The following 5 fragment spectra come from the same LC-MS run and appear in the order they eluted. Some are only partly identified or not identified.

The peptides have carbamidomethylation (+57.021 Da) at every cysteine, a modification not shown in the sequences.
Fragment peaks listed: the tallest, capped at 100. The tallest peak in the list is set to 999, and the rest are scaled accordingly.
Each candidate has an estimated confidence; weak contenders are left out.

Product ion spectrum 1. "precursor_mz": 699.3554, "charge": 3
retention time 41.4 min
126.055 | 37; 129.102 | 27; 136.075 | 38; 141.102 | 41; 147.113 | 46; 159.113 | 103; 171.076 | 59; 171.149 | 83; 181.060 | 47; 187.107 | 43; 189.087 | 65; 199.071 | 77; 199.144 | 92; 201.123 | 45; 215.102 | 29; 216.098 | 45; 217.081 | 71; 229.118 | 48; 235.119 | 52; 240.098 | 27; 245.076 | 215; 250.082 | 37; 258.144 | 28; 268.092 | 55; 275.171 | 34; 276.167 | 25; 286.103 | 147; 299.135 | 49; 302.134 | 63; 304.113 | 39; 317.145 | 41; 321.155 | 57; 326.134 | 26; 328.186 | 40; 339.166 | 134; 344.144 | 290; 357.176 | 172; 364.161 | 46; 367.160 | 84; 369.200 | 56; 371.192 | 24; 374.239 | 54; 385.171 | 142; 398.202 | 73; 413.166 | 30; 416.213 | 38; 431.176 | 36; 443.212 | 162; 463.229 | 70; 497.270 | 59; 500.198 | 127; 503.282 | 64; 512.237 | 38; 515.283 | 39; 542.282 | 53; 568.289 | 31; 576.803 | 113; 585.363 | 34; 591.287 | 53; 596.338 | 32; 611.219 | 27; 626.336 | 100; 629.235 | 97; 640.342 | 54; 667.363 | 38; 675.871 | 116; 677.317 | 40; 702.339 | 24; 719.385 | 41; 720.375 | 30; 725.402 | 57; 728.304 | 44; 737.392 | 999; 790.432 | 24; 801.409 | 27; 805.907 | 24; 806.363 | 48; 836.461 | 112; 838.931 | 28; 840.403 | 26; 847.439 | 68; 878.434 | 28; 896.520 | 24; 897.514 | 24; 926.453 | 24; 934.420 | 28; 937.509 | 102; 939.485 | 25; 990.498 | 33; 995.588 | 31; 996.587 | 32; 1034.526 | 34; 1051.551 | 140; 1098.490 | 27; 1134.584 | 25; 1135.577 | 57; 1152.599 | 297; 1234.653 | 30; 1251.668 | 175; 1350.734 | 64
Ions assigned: 147.113 [y1 +K] | 275.171 [y2 +Q] | 374.239 [y3 +V] | 503.282 [y4 +E] | 640.342 [y5 +H] | 737.392 [y6 +P] | 369.200 [y6++] | 836.461 [y7 +V] | 937.509 [y8 +T] | 1051.551 [y9 +N] | 1152.599 [y10 +T] | 576.803 [y10++] | 1251.668 [y11 +V] | 626.336 [y11++] | 1350.734 [y12 +V] | 675.871 [y12++] | 725.402 [y13++ +V] | 847.439 [y15++ +DE] | 217.081 [b2 +ES] | 304.113 [b3 +S] | 129.102 [y1-H2O] | 258.144 [y2-NH3] | 719.385 [y6-H2O] | 1034.526 [y9-NH3] | 1134.584 [y10-H2O] | 1135.577 [y10-NH3] | 568.289 [y10-NH3++] | 667.363 [y12-NH3++] | 838.931 [y15-NH3++] | 199.071 [b2-H2O] | 286.103 [b3-H2O] | 385.171 [b4-H2O] | 500.198 [b5-H2O] | 629.235 [b6-H2O] | 728.304 [b7-H2O] | 926.453 [b9-H2O] | 189.087 [a2] | 159.113 [internal SV-CO] | 171.149 [internal VV-CO] | 187.107 [internal SV] | 199.144 [internal VV] | 201.123 [internal VT] | 215.102 [internal VD] | 216.098 [internal TN] | 229.118 [internal EV] | 235.119 [internal PH] | 245.076 [internal DE] | 299.135 [internal TNT-H2O] | 302.134 [internal SVD] | 317.145 [internal TNT] | 326.134 [internal VDE-H2O] | 328.186 [internal EVV] | 339.166 [internal EVQ-H2O] | 344.144 [internal VDE] | 357.176 [internal EVQ] | 364.161 [internal PHE] | 416.213 [internal VTNT] | 431.176 [internal SVDE] | 443.212 [internal VDEV] | 463.229 [internal VPHE] | 591.287 [internal PHEVQ]
Call: ESSVDEVVVTNTVPHEVQK
Confidence in the match: 0.99
Lower-ranked matches: nothing close
Backbone bonds with an ion: 16 of 18
Measured neutral mass: 2095.044 Da

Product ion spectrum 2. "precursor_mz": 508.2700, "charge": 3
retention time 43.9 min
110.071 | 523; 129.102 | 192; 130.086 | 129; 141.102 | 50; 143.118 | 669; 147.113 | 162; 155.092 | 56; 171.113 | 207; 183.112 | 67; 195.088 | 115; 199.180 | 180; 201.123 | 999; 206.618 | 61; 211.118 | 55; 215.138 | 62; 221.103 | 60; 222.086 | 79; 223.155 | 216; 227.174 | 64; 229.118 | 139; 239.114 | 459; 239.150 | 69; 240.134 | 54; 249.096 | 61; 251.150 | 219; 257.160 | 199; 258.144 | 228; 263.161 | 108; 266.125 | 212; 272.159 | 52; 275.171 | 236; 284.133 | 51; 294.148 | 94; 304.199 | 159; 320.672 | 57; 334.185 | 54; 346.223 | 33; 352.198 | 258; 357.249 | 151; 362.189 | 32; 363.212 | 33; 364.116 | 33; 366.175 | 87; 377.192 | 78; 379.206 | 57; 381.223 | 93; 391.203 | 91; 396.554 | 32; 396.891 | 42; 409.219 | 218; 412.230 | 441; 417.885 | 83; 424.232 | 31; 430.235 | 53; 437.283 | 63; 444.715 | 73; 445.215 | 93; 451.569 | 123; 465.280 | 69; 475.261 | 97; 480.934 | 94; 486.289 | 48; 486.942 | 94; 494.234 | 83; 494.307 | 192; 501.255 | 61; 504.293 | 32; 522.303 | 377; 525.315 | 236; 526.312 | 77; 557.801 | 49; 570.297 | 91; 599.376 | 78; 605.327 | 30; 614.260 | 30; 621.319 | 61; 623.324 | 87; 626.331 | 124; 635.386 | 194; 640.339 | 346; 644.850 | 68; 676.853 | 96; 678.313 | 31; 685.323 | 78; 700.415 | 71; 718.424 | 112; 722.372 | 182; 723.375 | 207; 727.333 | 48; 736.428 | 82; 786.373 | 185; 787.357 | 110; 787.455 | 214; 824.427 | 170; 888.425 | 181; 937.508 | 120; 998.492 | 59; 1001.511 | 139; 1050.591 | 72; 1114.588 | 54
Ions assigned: 147.113 [y1 +K] | 275.171 [y2 +Q] | 412.230 [y3 +H] | 206.618 [y3++] | 525.315 [y4 +L] | 263.161 [y4++] | 640.339 [y5 +D] | 320.672 [y5++] | 888.425 [y7 +TM(+15.99)] | 444.715 [y7++] | 1001.511 [y8 +I] | 501.255 [y8++] | 1114.588 [y9 +I] | 557.801 [y9++] | 626.331 [y10++ +H] | 417.885 [y10+++] | 676.853 [y11++ +T] | 451.569 [y11+++] | 171.113 [b2 +GL] | 272.159 [b3 +T] | 409.219 [b4 +H] | 522.303 [b5 +I] | 635.386 [b6 +I] | 736.428 [b7 +T] | 998.492 [b9 +M(+15.99)D] | 129.102 [y1-H2O] | 130.086 [y1-NH3] | 257.160 [y2-H2O] | 258.144 [y2-NH3] | 723.375 [y6-CH4SO] | 824.427 [y7-CH4SO] | 937.508 [y8-CH4SO] | 1050.591 [y9-CH4SO] | 644.850 [y11-CH4SO++] | 391.203 [b4-H2O] | 504.293 [b5-H2O] | 718.424 [b7-H2O] | 143.118 [a2] | 381.223 [a4] | 494.307 [a5] | 486.942 [prec-CH4SO+++] | 199.180 [internal II-CO] | 201.123 [internal DL-CO] | 211.118 [internal TH-CO] | 215.138 [internal LT] | 221.103 [internal TH-H2O] | 223.155 [internal HI-CO] | 227.174 [internal II] | 229.118 [internal DL] | 239.114 [internal TH] | 251.150 [internal HI] | 266.125 [internal HQ] | 334.185 [internal LTH-H2O] | 352.198 [internal LTH] | 364.116 [internal TM(+15.99)D] | 366.175 [internal DLH] | 379.206 [internal LHQ] | 465.280 [internal LTHI] | 475.261 [internal IITM(+15.99)] | 494.234 [internal DLHQ] | 110.071 [immonium H]
Call: GLTHIITM(+15.99)DLHQK
Confidence in the match: 0.50
Lower-ranked matches: GLTHLITM(+15.99)DLHQK (0.50)
I/L variants: identical fragment masses.
Measured neutral mass: 1521.788 Da

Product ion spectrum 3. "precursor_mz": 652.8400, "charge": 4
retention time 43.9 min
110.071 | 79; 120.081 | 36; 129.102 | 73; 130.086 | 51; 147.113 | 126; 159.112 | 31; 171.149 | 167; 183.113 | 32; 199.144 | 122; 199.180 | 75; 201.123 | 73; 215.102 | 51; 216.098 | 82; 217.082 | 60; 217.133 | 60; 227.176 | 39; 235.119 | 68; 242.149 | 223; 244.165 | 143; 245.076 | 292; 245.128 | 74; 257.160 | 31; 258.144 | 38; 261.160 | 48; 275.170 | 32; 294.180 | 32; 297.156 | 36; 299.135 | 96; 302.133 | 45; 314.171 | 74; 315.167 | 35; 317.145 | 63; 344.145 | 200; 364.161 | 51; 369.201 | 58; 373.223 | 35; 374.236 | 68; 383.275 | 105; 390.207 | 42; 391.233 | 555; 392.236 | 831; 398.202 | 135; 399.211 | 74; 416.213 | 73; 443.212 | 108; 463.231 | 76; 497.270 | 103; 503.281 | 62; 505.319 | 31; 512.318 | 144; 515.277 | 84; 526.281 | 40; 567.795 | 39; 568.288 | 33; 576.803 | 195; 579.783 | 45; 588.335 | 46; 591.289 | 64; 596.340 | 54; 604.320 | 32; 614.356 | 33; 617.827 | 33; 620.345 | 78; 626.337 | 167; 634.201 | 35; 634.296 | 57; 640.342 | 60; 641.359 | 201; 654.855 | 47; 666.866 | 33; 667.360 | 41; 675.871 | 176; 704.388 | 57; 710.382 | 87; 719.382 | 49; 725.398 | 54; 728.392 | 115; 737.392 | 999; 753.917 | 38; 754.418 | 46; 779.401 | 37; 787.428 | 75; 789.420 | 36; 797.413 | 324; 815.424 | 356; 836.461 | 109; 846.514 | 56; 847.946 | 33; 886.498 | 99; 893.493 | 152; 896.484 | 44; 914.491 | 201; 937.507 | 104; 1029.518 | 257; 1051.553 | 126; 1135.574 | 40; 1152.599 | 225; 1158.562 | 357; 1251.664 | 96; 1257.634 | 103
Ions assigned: 147.113 [y1 +K] | 275.170 [y2 +Q] | 374.236 [y3 +V] | 503.281 [y4 +E] | 640.342 [y5 +H] | 737.392 [y6 +P] | 369.201 [y6++] | 836.461 [y7 +V] | 937.507 [y8 +T] | 1051.553 [y9 +N] | 526.281 [y9++] | 1152.599 [y10 +T] | 576.803 [y10++] | 1251.664 [y11 +V] | 626.337 [y11++] | 675.871 [y12++ +V] | 725.398 [y13++ +V] | 383.275 [b3 +RLI] | 512.318 [b4 +E] | 641.359 [b5 +E] | 728.392 [b6 +S] | 815.424 [b7 +S] | 914.491 [b8 +V] | 1029.518 [b9 +D] | 1158.562 [b10 +E] | 579.783 [b10++] | 1257.634 [b11 +V] | 129.102 [y1-H2O] | 130.086 [y1-NH3] | 257.160 [y2-H2O] | 258.144 [y2-NH3] | 719.382 [y6-H2O] | 1135.574 [y10-NH3] | 567.795 [y10-H2O++] | 568.288 [y10-NH3++] | 617.827 [y11-NH3++] | 666.866 [y12-H2O++] | 667.360 [y12-NH3++] | 710.382 [b6-H2O] | 797.413 [b7-H2O] | 399.211 [b7-H2O++] | 896.484 [b8-H2O] | 787.428 [a7] | 886.498 [a8] | 171.149 [internal VV-CO] | 183.113 [internal VT-H2O] | 199.144 [internal VV] | 199.180 [internal LI-CO] | 201.123 [internal VT] | 215.102 [internal VD] | 216.098 [internal TN] | 217.082 [internal ES] | 227.176 [internal LI] | 235.119 [internal PH] | 245.076 [internal DE] | 297.156 [internal VTN-H2O] | 299.135 [internal TNT-H2O] | 302.133 [internal SVD] | 315.167 [internal VTN] | 317.145 [internal TNT] | 344.145 [internal VDE] | 364.161 [internal PHE] | 416.213 [internal VTNT] | 443.212 [internal VDEV] | 463.231 [internal VPHE] | 591.289 [internal PHEVQ] | 110.071 [immonium H]
Call: RLIEESSVDEVVVTNTVPHEVQK isolated at M+1
Confidence in the match: 0.90
Lower-ranked matches: nothing close
Backbone bonds with an ion: 20 of 22
Measured neutral mass: 2607.331 Da (M+1 peak)

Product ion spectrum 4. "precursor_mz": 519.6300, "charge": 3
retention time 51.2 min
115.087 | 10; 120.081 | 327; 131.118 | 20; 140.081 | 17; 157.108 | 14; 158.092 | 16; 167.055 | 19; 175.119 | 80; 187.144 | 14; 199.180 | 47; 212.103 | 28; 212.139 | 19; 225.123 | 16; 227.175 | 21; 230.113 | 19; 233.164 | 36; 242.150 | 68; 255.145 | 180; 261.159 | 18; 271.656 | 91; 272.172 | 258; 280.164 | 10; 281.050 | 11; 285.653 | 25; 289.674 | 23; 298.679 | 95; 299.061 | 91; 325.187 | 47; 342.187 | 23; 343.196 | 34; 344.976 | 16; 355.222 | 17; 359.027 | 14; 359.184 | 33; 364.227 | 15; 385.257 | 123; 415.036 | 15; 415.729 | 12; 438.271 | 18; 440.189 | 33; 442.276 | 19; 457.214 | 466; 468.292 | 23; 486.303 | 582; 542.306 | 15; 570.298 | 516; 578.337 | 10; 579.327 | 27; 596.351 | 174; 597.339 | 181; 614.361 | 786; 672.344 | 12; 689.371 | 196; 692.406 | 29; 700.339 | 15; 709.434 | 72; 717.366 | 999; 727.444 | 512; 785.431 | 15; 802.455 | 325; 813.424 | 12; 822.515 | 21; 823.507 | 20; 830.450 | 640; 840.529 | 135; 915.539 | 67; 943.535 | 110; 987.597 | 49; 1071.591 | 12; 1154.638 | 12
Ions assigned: 175.119 [y1 +R] | 272.172 [y2 +P] | 385.257 [y3 +I] | 486.303 [y4 +T] | 614.361 [y5 +Q] | 727.444 [y6 +I] | 364.227 [y6++] | 840.529 [y7 +I] | 987.597 [y8 +F] | 342.187 [b3 +RGQ] | 457.214 [b4 +D] | 570.298 [b5 +I] | 285.653 [b5++] | 717.366 [b6 +F] | 359.184 [b6++] | 830.450 [b7 +I] | 415.729 [b7++] | 943.535 [b8 +I] | 1071.591 [b9 +Q] | 157.108 [y1-H2O] | 158.092 [y1-NH3] | 255.145 [y2-NH3] | 468.292 [y4-H2O] | 596.351 [y5-H2O] | 597.339 [y5-NH3] | 298.679 [y5-H2O++] | 709.434 [y6-H2O] | 355.222 [y6-H2O++] | 822.515 [y7-H2O] | 823.507 [y7-NH3] | 440.189 [b4-NH3] | 700.339 [b6-NH3] | 813.424 [b7-NH3] | 1154.638 [b10-H2O] | 542.306 [a5] | 689.371 [a6] | 802.455 [a7] | 915.539 [a8] | 199.180 [internal II-CO] | 212.103 [internal QT-H2O] | 227.175 [internal II] | 230.113 [internal QT] | 233.164 [internal IF-CO] | 242.150 [internal IQ] | 261.159 [internal IF] | 325.187 [internal IQT-H2O] | 343.196 [internal IQT] | 120.081 [immonium F]
Call: RGQDIFIIQTIPR
Confidence in the match: 0.90
Lower-ranked matches: nothing close
Backbone bonds with an ion: 10 of 12
Measured neutral mass: 1555.868 Da

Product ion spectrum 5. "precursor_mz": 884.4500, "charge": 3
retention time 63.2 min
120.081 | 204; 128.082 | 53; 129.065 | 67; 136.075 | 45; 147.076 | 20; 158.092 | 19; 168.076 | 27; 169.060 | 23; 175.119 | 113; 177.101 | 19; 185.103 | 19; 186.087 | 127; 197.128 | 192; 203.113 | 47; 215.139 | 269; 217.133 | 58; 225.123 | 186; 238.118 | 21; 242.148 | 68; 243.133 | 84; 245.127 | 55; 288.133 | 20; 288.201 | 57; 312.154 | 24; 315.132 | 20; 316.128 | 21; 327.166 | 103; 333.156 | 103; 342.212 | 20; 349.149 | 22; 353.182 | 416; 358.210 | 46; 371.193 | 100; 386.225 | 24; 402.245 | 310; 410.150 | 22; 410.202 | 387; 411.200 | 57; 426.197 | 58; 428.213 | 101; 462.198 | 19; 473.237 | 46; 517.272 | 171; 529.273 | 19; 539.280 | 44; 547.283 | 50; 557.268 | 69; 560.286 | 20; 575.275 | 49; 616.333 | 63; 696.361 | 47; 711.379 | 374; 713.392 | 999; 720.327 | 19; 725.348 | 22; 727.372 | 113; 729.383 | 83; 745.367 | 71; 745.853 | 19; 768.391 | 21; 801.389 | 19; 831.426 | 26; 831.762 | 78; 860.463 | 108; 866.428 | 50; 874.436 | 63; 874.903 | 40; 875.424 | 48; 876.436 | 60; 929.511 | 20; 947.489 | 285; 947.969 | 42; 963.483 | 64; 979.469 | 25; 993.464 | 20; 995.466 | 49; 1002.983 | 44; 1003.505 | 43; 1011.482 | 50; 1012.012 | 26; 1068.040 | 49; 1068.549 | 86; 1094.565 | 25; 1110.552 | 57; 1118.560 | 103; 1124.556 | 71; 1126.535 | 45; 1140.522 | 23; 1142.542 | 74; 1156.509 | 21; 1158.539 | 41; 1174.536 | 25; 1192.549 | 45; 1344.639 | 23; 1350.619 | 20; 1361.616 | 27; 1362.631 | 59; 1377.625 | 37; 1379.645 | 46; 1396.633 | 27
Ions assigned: 175.119 [y1 +R] | 288.201 [y2 +L] | 402.245 [y3 +N] | 517.272 [y4 +D] | 616.333 [y5 +V] | 713.392 [y6 +P] | 860.463 [y7 +F] | 947.489 [y8 +S] | 1094.565 [y9 +F] | 215.139 [b2 +IT] | 428.213 [b7++] | 1068.040 [b18++] | 158.092 [y1-NH3] | 696.361 [y6-NH3] | 539.280 [y9-NH3++] | 197.128 [b2-H2O] | 312.154 [internal PVD] | 333.156 [internal QGF] | 353.182 [internal EIQ-H2O] | 371.193 [internal EIQ] | 426.197 [internal PVDN] | 120.081 [immonium F] | 1068.549 [b18++ 13C]
Call: ITM(+15.99)DLHQKEIQGFFSFPVDNLR
Confidence in the match: 0.99
Lower-ranked matches: nothing close
Backbone bonds with an ion: 11 of 21
Measured neutral mass: 2650.328 Da

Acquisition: The sample was obtained from Homo sapiens. MS/MS fragmentation: HCD.